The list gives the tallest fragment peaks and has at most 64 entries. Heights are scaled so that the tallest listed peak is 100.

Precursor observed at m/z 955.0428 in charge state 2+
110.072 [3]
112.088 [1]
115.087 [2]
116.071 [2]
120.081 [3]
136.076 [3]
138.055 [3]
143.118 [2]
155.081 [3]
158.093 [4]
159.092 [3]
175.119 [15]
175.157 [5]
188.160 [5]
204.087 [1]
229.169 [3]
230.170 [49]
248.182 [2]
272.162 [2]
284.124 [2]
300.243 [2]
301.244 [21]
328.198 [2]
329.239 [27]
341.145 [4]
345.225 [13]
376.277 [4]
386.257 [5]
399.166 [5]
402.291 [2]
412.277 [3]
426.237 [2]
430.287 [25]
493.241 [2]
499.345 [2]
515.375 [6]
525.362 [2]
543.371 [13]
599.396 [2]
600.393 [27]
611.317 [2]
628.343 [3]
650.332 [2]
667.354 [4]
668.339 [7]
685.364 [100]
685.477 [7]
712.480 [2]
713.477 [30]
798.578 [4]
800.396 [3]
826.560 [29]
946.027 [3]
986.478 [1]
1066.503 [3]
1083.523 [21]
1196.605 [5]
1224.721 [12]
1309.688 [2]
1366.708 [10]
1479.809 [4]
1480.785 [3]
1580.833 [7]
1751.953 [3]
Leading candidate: [+229.1629]-VTIGLLPWDGPGEGLR (confidence 99%)
Mods: a TMT 6/10/11-plex tag on the N-terminus; Precursor error: +2.0 ppm; Bonds covered: 12 of 15; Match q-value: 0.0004; Source protein: Inter-alpha-trypsin inhibitor heavy chain 4 (ITIH4, A0ABI7XZM6); Protein positions: 901-916; Species: Felis catus; Observed mass: 1908.071 Da; Stretches of unproven order: P11-E13, G14-L15
Interpreted peaks: y1 175.119, y3 345.225, y6 628.343, y7 685.364, y8 800.396, y9 986.478, y10 1083.523, y11 1196.605, y12 1309.688, y13 1366.708, y14 1479.809, y15 1580.833, b1 329.239, b2 430.287, b3 543.371, b4 600.393, b5 713.477, b6 826.560, b9 1224.721, y1-NH3 158.093, y3-NH3 328.198, y6-NH3 611.317, y7-H2O 667.354, y7-NH3 668.339, y10-NH3 1066.503, b2-H2O 412.277, b3-H2O 525.362, a1 301.244, a2 402.291, a3 515.375, internal GP 155.081, internal TIG 272.162, internal PGE 284.124, internal GPGE 341.145, internal PWD 399.166, immonium R-NH3 112.088, immonium W 159.092, tag ion 230.170

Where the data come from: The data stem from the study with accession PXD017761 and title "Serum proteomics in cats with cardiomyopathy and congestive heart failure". Sample organism: Felis catus. Recorded for this sample: material: serum. Proteins were subjected to digestion with trypsin. Source instrument: Q Exactive.